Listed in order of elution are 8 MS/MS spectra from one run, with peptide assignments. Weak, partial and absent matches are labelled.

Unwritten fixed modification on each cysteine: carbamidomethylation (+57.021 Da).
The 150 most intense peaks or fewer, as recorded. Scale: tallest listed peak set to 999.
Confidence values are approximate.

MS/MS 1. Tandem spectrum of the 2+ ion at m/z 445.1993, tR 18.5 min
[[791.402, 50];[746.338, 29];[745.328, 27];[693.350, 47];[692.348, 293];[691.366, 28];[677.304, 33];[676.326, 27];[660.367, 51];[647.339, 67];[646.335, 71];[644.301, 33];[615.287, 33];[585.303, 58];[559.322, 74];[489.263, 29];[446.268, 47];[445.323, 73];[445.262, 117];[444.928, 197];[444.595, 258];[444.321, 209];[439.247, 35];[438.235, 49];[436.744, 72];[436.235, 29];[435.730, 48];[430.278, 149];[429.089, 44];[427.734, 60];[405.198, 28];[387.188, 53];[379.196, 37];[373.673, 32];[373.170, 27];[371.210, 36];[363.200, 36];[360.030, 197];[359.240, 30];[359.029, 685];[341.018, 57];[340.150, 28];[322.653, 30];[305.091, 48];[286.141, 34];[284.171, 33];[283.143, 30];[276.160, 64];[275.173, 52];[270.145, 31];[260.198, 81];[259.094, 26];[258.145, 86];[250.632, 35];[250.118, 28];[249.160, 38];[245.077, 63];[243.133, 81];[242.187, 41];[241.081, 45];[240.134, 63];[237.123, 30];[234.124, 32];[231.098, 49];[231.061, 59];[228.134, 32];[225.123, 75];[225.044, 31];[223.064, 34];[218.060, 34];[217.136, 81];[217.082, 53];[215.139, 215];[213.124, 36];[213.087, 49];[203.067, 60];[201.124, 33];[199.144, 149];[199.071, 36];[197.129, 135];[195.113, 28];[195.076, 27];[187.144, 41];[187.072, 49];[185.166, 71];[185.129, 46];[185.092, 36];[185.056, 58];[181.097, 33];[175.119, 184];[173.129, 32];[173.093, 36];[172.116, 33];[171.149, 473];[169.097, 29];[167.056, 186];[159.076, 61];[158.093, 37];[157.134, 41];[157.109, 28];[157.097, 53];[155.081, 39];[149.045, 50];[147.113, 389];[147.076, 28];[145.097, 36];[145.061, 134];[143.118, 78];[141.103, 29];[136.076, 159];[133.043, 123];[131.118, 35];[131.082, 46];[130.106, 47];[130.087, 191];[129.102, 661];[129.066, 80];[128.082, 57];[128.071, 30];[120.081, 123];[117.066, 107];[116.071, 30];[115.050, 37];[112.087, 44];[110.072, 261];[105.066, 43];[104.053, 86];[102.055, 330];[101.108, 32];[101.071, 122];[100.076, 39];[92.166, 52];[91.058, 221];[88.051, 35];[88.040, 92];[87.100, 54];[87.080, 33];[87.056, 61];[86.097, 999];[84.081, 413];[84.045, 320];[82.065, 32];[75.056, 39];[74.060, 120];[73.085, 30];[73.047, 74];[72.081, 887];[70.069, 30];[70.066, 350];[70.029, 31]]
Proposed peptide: SGCFYQK (fairly high, 90%)
Peak annotations: imm. Q-NH3 = 84.05 | imm. K-NH3 = 84.08 | imm. Q = 101.07 | imm. K = 101.11 | a2 = 117.07 | imm. F = 120.08 | y1-H2O = 129.10 | y1-NH3 = 130.09 | y1-H2O isotope = 130.11 | imm. C(cam) = 133.04 | imm. Y = 136.08 | b2 = 145.06 | y1 = 147.11 | y2-NH3 = 258.15 | y2 = 275.17 | b3 = 305.09 | y5++ = 373.17 | y3 = 438.24 | y4 = 585.30 | y5 = 745.33

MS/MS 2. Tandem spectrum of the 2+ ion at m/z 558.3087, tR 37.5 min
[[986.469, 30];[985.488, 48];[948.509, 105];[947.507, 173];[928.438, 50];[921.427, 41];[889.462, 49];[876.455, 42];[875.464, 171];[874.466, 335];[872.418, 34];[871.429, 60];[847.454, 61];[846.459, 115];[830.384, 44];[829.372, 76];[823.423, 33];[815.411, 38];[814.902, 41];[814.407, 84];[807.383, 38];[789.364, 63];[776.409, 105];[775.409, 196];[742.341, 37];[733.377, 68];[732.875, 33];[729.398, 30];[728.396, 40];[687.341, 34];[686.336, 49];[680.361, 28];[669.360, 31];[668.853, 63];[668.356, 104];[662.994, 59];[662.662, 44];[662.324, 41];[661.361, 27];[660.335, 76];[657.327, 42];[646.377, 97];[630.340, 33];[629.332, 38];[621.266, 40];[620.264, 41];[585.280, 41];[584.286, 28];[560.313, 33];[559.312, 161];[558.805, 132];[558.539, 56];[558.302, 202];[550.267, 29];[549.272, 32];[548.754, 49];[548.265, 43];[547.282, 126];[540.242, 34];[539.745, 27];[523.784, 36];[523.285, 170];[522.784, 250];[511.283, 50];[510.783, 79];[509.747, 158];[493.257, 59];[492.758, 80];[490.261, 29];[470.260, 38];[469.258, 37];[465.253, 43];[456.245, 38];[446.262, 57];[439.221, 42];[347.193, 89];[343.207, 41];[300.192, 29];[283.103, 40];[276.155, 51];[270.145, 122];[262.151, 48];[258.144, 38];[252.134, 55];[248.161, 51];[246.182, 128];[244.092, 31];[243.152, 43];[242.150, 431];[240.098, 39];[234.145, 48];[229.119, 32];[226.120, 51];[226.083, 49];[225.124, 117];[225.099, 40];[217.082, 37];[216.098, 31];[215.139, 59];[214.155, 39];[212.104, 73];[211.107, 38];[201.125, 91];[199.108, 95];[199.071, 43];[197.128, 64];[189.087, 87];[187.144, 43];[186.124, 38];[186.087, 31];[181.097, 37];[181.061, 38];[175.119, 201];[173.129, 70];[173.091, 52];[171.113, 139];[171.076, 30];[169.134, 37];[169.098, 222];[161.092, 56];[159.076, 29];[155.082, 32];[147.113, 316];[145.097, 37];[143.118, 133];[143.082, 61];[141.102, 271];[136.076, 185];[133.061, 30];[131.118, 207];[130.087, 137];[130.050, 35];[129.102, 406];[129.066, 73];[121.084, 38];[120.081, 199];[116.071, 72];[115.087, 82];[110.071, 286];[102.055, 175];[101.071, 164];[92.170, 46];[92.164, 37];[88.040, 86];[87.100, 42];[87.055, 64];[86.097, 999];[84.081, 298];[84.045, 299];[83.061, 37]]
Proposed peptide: APTAESLVAEK (high, 99%)
Peak annotations: imm. E-H2O = 84.05 | imm. K-NH3 = 84.08 | imm. L/I = 86.10 | imm. L/I isotope = 87.10 | imm. E = 102.06 | y1-H2O = 129.10 | y1-NH3 = 130.09 | a2 = 141.10 | y1 = 147.11 | b2 = 169.10 | a3 = 242.15 | a3 isotope = 243.15 | b3-H2O = 252.13 | y2-H2O = 258.14 | b3 = 270.15 | y2 = 276.16 | internal-SLV = 300.19 | y3 = 347.19 | y4 = 446.26 | y9-H2O++ = 465.25 | y10++ = 522.78 | y10++ isotope = 523.29 | y10++ 2nd isotope = 523.78 | p++ = 558.30 | p++ isotope = 558.81 | p++ 2nd isotope = 559.31 | y6 = 646.38 | y8 = 846.46 | y9 = 947.51 | y9 isotope = 948.51

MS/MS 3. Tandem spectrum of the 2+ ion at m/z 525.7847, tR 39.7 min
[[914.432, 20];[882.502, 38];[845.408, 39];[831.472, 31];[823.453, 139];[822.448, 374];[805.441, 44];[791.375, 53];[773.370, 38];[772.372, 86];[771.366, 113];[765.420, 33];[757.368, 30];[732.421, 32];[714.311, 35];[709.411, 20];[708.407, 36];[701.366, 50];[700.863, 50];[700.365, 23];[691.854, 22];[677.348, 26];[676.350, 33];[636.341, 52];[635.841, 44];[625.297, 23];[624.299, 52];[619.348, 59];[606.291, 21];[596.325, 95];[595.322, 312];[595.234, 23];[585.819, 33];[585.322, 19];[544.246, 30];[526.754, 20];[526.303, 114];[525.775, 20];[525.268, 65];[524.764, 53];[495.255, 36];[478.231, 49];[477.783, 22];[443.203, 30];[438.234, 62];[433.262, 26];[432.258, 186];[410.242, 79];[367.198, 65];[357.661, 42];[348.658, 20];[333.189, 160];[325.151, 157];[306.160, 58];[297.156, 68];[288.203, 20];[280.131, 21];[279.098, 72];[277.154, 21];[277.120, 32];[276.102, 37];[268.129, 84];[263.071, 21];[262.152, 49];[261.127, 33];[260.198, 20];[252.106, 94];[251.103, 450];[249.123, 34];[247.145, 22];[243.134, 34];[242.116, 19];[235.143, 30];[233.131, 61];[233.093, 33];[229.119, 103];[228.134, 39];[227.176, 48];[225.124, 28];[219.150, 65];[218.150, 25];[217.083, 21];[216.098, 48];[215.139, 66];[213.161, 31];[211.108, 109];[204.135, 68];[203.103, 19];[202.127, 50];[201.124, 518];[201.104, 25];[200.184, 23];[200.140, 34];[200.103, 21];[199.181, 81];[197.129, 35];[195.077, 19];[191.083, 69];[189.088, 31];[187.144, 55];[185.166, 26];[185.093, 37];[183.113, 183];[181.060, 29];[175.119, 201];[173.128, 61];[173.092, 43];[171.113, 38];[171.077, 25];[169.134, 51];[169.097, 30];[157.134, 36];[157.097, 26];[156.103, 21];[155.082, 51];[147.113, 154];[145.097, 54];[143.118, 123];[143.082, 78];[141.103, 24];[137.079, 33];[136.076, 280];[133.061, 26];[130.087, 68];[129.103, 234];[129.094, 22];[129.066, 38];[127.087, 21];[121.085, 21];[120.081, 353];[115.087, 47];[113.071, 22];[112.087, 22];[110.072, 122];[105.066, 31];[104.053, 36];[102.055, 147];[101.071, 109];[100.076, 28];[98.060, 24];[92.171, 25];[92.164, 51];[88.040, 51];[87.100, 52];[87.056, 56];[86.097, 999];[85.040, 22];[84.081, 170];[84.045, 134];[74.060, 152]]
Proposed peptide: EVGGLYVASR (high, 99%)
Peak annotations: imm. E-H2O = 84.05 | imm. L/I = 86.10 | imm. L/I isotope = 87.10 | a1 = 102.06 | imm. R-NH3 = 112.09 | internal-VG-CO = 129.10 | imm. Y = 136.08 | imm. Y isotope = 137.08 | internal-GL-CO = 143.12 | internal-VG = 157.10 | internal-GL = 171.11 | y1 = 175.12 | a2 = 201.12 | a2 isotope = 202.13 | b2-H2O = 211.11 | internal-GGL = 228.13 | b2 = 229.12 | y2 = 262.15 | b3-H2O = 268.13 | internal-LY = 277.15 | b4-H2O = 325.15 | y3 = 333.19 | y4 = 432.26 | y4 isotope = 433.26 | b5-H2O = 438.23 | y5 = 595.32 | y5 isotope = 596.33 | b7-H2O = 700.37 | y6 = 708.41 | y6 isotope = 709.41 | y8 = 822.45 | y8 isotope = 823.45
Probable second peptide in the scan: DYFEQYGK (2+, m/z 525.23): y1 = 147.11 | y2 = 204.14 | b2 = 279.10 | y3 = 367.20 | y4 = 495.26 | y5 = 624.30 | y6 = 771.37

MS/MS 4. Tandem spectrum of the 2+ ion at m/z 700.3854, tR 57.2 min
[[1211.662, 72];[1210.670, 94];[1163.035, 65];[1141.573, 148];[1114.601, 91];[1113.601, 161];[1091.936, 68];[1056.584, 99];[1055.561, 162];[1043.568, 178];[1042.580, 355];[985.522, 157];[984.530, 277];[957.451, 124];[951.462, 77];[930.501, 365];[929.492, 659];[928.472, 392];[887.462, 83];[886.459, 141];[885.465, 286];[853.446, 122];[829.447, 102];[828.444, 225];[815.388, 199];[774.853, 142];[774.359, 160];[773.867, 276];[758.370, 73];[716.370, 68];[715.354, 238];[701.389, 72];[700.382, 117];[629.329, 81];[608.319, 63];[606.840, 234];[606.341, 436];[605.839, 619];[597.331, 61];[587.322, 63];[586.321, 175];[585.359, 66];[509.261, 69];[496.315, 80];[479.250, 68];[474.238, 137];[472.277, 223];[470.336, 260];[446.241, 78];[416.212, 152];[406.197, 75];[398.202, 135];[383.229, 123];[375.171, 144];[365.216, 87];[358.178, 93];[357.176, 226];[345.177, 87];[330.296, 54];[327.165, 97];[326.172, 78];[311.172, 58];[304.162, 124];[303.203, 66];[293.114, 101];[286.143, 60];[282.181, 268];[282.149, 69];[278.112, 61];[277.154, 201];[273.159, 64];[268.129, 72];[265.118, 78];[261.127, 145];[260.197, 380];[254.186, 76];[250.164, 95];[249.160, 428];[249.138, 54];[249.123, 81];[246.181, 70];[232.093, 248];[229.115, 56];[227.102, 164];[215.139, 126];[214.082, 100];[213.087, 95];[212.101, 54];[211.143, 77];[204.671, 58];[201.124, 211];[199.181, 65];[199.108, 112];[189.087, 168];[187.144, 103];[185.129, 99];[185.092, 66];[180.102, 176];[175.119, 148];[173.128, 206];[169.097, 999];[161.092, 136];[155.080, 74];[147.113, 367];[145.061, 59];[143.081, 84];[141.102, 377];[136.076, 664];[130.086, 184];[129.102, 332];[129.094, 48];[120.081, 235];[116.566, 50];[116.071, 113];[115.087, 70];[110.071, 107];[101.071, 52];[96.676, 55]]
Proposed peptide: SGSLAVDNADPILK (fairly high, 90%); alternatively STPAITLENPDIK isolated at M+1 (very low, 5%)
Peak annotations under the best match: y1-H2O = 129.10 | y1-NH3 = 130.09 | b2 = 145.06 | y1 = 147.11 | b3-H2O = 214.08 | b3 = 232.09 | y2 = 260.20 | b4-H2O = 327.17 | b4 = 345.18 | b5-H2O = 398.20 | b5 = 416.21 | y4 = 470.34 | y5 = 585.36 | b9 = 815.39 | y8 = 885.47 | y9 = 984.53 | y10 = 1055.56
Probable second peptide in the scan: IM[Oxidation]NVIGEPIDER (2+, m/z 701.35): y1 = 175.12 | b2 = 261.13 | y2 = 304.16 | b3 = 375.17 | b4 = 474.24 | b5 = 587.32 | y5 = 629.33 | y6 = 758.37 | y8 = 928.47

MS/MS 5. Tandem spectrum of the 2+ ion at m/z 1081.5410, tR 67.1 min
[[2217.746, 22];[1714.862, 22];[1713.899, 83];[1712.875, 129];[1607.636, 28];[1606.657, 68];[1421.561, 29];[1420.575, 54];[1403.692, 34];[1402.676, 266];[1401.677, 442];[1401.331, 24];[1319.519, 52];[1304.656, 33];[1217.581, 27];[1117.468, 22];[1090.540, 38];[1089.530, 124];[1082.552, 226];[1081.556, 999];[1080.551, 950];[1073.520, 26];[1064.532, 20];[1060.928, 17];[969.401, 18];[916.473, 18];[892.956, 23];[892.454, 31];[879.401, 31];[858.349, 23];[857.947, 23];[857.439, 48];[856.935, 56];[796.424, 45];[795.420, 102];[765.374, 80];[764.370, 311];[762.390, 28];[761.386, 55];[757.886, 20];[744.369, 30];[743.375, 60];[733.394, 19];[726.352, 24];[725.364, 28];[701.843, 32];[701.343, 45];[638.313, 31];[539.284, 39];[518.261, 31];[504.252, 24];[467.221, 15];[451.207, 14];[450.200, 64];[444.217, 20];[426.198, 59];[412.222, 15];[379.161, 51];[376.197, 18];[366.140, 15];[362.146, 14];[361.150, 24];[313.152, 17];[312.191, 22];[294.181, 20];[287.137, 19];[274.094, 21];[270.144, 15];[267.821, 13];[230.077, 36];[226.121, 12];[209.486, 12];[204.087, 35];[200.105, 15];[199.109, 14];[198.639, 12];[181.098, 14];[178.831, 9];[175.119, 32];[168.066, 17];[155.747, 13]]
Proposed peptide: YSQAPTLPSGAPLDPYGAGSGR (high, 99%)
Peak annotations: y1 = 175.12 | internal-PT-H2O = 181.10 | internal-PT = 199.11 | internal-QA = 200.11 | internal-GAP = 226.12 | internal-APT = 270.14 | internal-SQA = 287.14 | internal-PTL-H2O = 294.18 | internal-PTL = 312.19 | internal-PSGA = 313.15 | b3-H2O = 361.15 | y4 = 376.20 | b3 = 379.16 | b4 = 450.20 | b4 isotope = 451.21 | y6 = 504.25 | y15++ = 701.34 | y15++ isotope = 701.84 | a7 = 733.39 | b7-H2O = 743.38 | b7-NH3 = 744.37 | y16++ = 757.89 | b7 = 761.39 | b7 isotope = 762.39 | y8 = 764.37 | y8 isotope = 765.37 | y18++ = 856.94 | y18++ isotope = 857.44 | y18++ 2nd isotope = 857.95 | y9 = 879.40 | y19++ = 892.45 | y19++ isotope = 892.96 | b11 = 1073.52 | y11 = 1089.53 | y11 isotope = 1090.54 | y13 = 1217.58 | y15 = 1401.68 | y15 isotope = 1402.68 | y18 = 1712.88

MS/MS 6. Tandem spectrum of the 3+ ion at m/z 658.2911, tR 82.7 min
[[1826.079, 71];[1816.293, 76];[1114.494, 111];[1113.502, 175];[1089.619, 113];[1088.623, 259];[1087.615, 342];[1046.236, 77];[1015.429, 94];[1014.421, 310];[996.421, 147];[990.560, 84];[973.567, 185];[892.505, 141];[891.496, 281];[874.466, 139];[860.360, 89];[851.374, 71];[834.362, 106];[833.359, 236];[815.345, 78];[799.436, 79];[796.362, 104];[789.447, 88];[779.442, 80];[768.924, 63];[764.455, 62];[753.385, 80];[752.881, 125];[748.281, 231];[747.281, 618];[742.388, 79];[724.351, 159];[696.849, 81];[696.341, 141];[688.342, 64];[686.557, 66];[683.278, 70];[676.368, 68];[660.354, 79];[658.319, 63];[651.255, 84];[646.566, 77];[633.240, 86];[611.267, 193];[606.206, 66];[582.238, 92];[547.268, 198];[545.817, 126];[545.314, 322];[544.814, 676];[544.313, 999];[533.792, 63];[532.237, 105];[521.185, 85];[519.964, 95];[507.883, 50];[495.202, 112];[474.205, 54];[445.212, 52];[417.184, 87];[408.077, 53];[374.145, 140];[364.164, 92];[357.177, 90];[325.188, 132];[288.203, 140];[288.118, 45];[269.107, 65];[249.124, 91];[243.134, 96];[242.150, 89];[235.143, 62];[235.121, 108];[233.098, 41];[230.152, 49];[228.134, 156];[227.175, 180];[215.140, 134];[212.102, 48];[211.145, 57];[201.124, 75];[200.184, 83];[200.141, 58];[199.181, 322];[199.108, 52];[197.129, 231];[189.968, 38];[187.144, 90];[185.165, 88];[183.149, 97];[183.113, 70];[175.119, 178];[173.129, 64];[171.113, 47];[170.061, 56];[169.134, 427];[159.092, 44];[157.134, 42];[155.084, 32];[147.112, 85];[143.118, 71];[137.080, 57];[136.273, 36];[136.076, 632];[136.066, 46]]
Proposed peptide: HPWDDISYVLPEHM[Oxidation]SM (medium, 75%); alternatively HPWDDISYVLPEHMSM[Oxidation] (very low, 15%)
Peak annotations under the best match: imm. Y = 136.08 | imm. Y isotope = 137.08 | imm. W = 159.09 | b2 = 235.12 | internal-PEH = 364.16 | y6++ = 374.15 | b7-H2O++ = 417.18 | y4 = 521.19 | b5-H2O = 633.24 | b5 = 651.26 | y6-CH4SO = 683.28 | y6 = 747.28 | y6 isotope = 748.28 | y7-CH4SO = 796.36 | b7-H2O = 833.36 | b7-H2O isotope = 834.36 | b7 = 851.37 | y7 = 860.36 | b8-H2O = 996.42 | b8 = 1014.42 | b8 isotope = 1015.43 | b9 = 1113.50

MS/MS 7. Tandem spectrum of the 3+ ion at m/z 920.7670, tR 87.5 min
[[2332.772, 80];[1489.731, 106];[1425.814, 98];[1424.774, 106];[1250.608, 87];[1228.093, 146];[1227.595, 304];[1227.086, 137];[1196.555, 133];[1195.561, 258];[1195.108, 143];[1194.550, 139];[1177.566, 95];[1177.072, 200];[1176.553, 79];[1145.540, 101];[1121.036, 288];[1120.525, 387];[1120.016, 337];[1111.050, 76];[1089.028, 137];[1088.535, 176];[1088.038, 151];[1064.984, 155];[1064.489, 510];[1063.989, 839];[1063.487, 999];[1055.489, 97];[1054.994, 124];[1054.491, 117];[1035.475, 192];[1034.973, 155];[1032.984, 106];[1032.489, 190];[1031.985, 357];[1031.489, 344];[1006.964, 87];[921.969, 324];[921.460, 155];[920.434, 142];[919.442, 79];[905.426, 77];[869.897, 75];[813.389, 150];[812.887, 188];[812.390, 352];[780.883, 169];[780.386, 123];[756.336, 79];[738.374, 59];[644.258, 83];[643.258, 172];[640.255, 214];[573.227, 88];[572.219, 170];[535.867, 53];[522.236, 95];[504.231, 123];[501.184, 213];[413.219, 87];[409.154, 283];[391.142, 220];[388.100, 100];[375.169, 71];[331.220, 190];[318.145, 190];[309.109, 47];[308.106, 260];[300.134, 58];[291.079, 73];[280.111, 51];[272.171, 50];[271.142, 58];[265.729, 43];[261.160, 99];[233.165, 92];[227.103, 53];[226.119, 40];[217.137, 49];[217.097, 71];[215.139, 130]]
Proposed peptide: FCTLLGGTTADAM[Oxidation]CPILEFEADRR (fairly high, 90%)
Peak annotations: internal-TL = 215.14 | a2 = 280.11 | b2 = 308.11 | b2 isotope = 309.11 | y2 = 331.22 | internal-CTL = 375.17 | b3-H2O = 391.14 | b3 = 409.15 | b4-H2O = 504.23 | b4 = 522.24 | y13-CH4SO++ = 780.39 | y13-CH4SO++ isotope = 780.88 | y13++ = 812.39 | y13++ isotope = 812.89 | y13++ 2nd isotope = 813.39 | y14++ = 869.90 | y15++ = 905.43 | y19-CH4SO++ = 1031.49 | y19-CH4SO++ isotope = 1031.99 | y19-CH4SO++ 2nd isotope = 1032.49 | y19-CH4SO++ 3rd isotope = 1032.98 | y18++ = 1034.97 | y18++ isotope = 1035.48 | y19-H2O++ = 1054.49 | y19-H2O++ isotope = 1054.99 | y19-H2O++ 2nd isotope = 1055.49 | y19++ = 1063.49 | y19++ isotope = 1063.99 | y19++ 2nd isotope = 1064.49 | y19++ 3rd isotope = 1064.98 | y20++ = 1120.02 | y20++ isotope = 1120.53 | y20++ 2nd isotope = 1121.04 | y21++ = 1176.55 | y22++ = 1227.09 | y22++ isotope = 1227.60 | y22++ 2nd isotope = 1228.09

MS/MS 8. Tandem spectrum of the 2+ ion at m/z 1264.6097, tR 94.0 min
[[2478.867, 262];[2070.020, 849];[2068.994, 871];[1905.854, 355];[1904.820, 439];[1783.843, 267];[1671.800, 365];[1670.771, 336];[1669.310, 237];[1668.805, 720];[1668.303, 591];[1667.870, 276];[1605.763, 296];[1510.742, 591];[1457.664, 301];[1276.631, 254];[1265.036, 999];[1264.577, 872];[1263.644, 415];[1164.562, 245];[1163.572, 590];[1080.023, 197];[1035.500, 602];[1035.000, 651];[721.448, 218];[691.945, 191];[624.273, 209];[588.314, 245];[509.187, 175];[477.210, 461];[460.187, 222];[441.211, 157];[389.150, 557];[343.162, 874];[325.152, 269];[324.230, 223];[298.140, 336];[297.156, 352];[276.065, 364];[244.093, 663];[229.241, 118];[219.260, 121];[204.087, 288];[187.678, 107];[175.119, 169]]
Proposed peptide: DCLAPSTLCSFLSSSSGVAGVGAER (fairly high, 90%)
Peak annotations: y1 = 175.12 | b2 = 276.07 | b3 = 389.15 | b4 = 460.19 | y6 = 588.31 | y21++ = 1035.00 | y21++ isotope = 1035.50 | y13 = 1163.57 | y14 = 1276.63 | y16 = 1510.74 | y17 = 1670.77 | y18 = 1783.84 | y21 = 2068.99

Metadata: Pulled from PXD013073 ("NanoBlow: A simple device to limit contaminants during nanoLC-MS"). Sample: Mus musculus. Recorded for this sample: material: brain tryptic digest; dose: 100 ng peptide injected. Proteolytic enzyme: trypsin. Instrument: Q Exactive, HCD.